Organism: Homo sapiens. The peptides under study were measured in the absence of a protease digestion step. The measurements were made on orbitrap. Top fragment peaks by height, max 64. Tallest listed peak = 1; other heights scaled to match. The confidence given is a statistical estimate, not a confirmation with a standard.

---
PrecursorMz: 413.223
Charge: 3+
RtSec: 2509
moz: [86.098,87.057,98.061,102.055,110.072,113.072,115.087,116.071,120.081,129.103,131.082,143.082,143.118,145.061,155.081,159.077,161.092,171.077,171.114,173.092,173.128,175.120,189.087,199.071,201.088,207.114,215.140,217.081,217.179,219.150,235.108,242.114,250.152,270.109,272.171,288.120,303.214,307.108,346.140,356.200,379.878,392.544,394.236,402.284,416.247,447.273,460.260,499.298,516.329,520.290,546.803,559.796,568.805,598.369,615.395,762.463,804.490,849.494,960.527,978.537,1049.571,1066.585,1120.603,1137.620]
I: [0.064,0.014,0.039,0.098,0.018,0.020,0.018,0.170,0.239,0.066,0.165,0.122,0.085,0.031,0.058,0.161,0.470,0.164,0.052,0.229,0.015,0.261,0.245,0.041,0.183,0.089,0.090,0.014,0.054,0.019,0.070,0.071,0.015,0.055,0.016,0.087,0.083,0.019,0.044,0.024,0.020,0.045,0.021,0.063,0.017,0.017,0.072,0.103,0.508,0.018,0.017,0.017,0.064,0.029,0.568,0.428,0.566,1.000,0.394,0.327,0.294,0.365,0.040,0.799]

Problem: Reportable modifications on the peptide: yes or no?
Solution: Nope.

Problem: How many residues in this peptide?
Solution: A total of 11 residues.

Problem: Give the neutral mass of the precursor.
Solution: 1236.647 Da, from (m/z − 1.00728) × 3.

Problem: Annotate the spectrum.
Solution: y1 175.120; y2 303.214; y3 402.284; y4 516.329; y5 615.395; y6 762.463; y7 849.494; y8 978.537; y9 1049.571; y10(2+) 568.805; b2 189.087; y4-17 499.298; y4-17(2+) 250.152; y5-17 598.369; y7-18(2+) 416.247; y8-18 960.527; y10-18(2+) 559.796; b2-18 171.077; b3-18 242.114; a2 161.092; int(SA-28) 131.082; int(SA) 159.077; int(AE-28) 173.092; int(ES-18) 199.071; int(AE) 201.088; int(SF-28) 207.114; int(ES) 217.081; int(SF) 235.108; int(SAE-18) 270.109; int(SAE) 288.120; imm N 87.057; imm E 102.055; imm F 120.081

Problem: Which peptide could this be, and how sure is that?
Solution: TSAESFVNVKR
Match probability: 0.99

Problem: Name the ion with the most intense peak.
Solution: What appears at m/z 849.494 is y7, namely the last 7 residues (SFVNVKR), charge 1+.